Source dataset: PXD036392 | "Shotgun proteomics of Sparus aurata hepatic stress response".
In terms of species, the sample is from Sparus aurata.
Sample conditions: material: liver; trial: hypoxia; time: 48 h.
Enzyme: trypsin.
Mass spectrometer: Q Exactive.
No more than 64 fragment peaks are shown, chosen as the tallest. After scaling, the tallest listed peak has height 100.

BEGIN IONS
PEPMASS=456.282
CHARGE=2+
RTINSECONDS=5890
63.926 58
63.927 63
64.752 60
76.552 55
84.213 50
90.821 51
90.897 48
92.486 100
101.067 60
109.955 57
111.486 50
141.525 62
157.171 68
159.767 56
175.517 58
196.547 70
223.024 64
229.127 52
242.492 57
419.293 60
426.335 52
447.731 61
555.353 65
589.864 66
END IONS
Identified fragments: 555.353: y5
Proposed peptide: ALTAPPLTK
Assignment confidence: 60%